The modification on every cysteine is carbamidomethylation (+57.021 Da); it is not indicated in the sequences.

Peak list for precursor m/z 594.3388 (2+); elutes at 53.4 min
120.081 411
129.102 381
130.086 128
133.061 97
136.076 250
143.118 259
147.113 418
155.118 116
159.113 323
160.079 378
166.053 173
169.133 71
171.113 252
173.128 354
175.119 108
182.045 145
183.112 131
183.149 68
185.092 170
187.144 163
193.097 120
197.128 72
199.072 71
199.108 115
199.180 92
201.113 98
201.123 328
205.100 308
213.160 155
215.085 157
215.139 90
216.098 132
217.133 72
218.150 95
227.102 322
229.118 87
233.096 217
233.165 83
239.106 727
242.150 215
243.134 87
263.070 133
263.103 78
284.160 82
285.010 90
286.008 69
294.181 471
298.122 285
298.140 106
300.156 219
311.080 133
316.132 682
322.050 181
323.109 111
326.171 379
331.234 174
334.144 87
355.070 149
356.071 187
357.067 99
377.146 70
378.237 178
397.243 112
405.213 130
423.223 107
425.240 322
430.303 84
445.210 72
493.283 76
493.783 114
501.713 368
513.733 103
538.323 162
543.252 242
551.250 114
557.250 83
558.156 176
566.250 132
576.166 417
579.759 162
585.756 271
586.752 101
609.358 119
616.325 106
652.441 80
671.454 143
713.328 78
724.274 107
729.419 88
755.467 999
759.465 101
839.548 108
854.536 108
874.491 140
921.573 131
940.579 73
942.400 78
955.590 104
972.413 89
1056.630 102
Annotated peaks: y1 +K 147.113; y2 +A 218.150; y3 +L 331.234; y4 +V 430.303; y7 +PEV 755.467; y7²⁺ 378.237; y8 +V 854.536; y9 +T 955.590; y10 +T 1056.630; b2 +MT 233.096; b3 +T 334.144; y1-H2O 129.102; y1-NH3 130.086; y2-NH3 201.123; b2-H2O 215.085; b3-H2O 316.132; a2 205.100; VPE internal 326.171; VPEV internal 425.240; PEVVL internal 538.323; PEVVLA internal 609.358
Rank 1: MTTVPEVVLAK
Reliability: almost certain, 99%
Theoretical neutral mass: 1186.6631 Da
Mass error: -0.1 ppm
Share of listed intensity explained: 31%
Bond coverage: 8 of 10
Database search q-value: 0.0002
Measured neutral mass: 1186.663 Da
Specificity: one end was not made by the enzyme

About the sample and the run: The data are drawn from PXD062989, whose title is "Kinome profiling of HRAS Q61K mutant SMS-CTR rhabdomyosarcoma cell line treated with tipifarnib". The material is from Homo sapiens. Conditions of this sample: strain: SMS-CTR; material: rhabdomyosarcoma cell line; genotype: HRAS Q61K mutant; extract: multiplexed kinase inhibitor bead enrichment. Protease used: trypsin. Which instrument and fragmentation? Q Exactive HF and HCD.